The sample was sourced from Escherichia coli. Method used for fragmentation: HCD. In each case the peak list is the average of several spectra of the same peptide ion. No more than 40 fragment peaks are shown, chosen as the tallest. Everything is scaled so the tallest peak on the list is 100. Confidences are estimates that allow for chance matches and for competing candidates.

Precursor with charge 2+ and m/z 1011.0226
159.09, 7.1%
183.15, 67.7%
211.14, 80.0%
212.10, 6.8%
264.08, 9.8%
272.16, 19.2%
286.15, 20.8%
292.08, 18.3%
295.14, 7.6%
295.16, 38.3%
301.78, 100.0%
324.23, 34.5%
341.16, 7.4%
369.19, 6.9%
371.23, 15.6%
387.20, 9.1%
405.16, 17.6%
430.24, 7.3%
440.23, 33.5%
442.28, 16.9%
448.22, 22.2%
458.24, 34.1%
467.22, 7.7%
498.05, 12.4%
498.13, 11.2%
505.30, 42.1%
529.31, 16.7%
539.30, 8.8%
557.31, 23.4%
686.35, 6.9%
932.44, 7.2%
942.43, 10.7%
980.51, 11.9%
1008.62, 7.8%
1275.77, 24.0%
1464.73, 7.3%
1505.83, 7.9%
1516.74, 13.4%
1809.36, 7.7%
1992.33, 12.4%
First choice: VWTAVPNTTAPASGYPILY
P(correct): 90%
Chemical formula: C96H141N21O27
Monoisotopic mass: 2020.0306 Da
Explained intensity: 41%
Residues the ladder does not order: V1-W2, P6-A10, P11-Y15, P16-I17, L18-Y19
Marked peaks:
159.09  imm(W)
272.16  internal-TAV
286.15  b(2)
295.16  y(2)
324.23  internal-PIL
369.19  b(3)-H2O
387.20  b(3)
430.24  a(4)
440.23  b(4)-H2O
458.24  b(4)
505.30  y(4)
529.31  a(5)
539.30  b(5)-H2O
557.31  b(5)
980.51  y(9)
1464.73  y(14)
1516.74  b(15)